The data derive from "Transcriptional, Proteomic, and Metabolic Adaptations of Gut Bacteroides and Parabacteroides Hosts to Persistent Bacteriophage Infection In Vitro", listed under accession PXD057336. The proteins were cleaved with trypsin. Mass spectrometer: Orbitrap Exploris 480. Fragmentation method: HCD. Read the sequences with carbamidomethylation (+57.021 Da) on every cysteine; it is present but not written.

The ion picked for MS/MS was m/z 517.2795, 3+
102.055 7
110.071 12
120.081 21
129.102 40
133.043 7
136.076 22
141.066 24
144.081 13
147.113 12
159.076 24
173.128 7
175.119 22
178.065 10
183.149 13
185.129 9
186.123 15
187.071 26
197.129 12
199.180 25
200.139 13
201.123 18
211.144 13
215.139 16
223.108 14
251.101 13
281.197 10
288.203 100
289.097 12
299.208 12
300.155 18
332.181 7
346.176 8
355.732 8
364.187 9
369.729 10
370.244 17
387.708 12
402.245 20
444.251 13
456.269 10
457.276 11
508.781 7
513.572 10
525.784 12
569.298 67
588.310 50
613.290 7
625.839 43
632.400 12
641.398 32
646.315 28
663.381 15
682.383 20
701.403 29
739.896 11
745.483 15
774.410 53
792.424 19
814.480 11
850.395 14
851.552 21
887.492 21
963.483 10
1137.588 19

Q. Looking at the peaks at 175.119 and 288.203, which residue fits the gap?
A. Peak-to-peak difference 113.084; matches leucine or isoleucine (L/I), residue mass 113.084.

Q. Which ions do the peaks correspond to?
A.
175.119  y1 +R
288.203  y2 +I
646.315  y5 +END
774.410  y6 +K
387.708  y6++
887.492  y7 +I
444.251  y7++
525.784  y8++ +Y
1137.588  y9 +S
569.298  y9++
625.839  y10++ +I
682.383  y11++ +I
739.896  y12++ +D
187.071  b2 +AD
300.155  b3 +I
159.076  a2
173.128  int. IS-CO
201.123  int. IS
223.108  int. SY-CO
251.101  int. SY
346.176  int. ISY-H2O
364.187  int. ISY
102.055  E immonium
136.076  Y immonium

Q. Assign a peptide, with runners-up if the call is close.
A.
- ADIISYIKENDIR	confident
Probably mixed in: ALKGTGIPLIADGGLR, charge 3, m/z 517.98; its peaks: b2 185.129, b4 370.244, y4 402.245, y6 588.310, b7 641.398, y8 814.480